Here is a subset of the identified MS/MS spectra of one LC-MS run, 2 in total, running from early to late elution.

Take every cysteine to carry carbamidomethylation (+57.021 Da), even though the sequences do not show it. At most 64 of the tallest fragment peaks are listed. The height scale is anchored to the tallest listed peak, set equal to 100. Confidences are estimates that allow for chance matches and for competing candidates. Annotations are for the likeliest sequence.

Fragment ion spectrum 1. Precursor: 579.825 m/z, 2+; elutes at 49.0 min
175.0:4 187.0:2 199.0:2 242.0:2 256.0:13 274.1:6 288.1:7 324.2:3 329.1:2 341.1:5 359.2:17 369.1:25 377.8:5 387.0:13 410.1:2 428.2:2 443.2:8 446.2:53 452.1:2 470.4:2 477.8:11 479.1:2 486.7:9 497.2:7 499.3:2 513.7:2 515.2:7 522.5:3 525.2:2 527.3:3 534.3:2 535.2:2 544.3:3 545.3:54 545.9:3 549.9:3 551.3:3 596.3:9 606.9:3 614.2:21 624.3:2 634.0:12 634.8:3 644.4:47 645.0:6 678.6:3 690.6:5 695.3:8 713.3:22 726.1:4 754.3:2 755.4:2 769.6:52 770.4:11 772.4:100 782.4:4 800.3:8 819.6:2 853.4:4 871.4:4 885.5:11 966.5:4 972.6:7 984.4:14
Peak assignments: 175.0 y1 | 256.0 b3-H2O | 274.1 b3 | 288.1 y2 | 341.1 y3-H2O | 359.2 y3 | 369.1 b4-H2O | 387.0 y7 2+ or b4 | 428.2 y4-H2O | 443.2 y8 2+ | 446.2 y4 | 477.8 y9-H2O 2+ | 486.7 y9 2+ | 497.2 b5-H2O | 515.2 b5 | 522.5 y10 2+ | 527.3 y5-H2O | 545.3 y5 | 596.3 b6-H2O | 614.2 b6 | 644.4 y6 | 695.3 b7-H2O | 713.3 b7 | 755.4 y7-NH3 | 772.4 y7 | 782.4 b8-H2O | 800.3 b8 | 853.4 b9-H2O | 871.4 b9 | 885.5 y8 | 966.5 b10-H2O | 972.6 y9 | 984.4 b10
Proposed peptide: DASIQVVSAIR 99%
Modifications: none; Formula: C49H87N15O17; Calculated mass: 1157.6404 Da; Bonds covered: 10 of 10; Neutral mass: 1157.635 Da

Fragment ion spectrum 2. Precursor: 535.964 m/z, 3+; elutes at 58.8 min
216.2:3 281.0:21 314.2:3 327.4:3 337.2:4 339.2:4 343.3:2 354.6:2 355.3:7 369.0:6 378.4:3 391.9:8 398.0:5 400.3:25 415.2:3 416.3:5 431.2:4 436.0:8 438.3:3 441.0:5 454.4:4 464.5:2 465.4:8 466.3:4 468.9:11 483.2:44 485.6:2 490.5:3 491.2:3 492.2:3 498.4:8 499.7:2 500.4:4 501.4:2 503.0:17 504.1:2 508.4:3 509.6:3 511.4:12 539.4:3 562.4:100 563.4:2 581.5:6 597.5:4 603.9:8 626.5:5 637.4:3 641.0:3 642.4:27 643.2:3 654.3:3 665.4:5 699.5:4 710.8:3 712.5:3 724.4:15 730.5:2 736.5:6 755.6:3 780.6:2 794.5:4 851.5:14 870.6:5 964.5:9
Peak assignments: 343.3 y3 | 355.3 b4 | 400.3 y4 | 436.0 y8 2+ | 483.2 b5 or b10 2+ | 511.4 y5-H2O | 562.4 y11 2+ | 626.5 y12 2+ | 637.4 b7 | 642.4 y6 | 643.2 y6 isotope | 736.5 b8 | 755.6 y7 | 851.5 b9 | 870.6 y8 | 964.5 b10
Proposed peptide: SGPLQPGVDIIEGPVK 99%
Modifications: none; Formula: C72H120N18O23; Calculated mass: 1604.8774 Da; Bonds covered: 8 of 15; Neutral mass: 1604.870 Da

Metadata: Digested with trypsin. Instrument: LTQ Orbitrap Elite (fragmentation by CID). Fragment masses are of low resolution, good to about 0.5 m/z.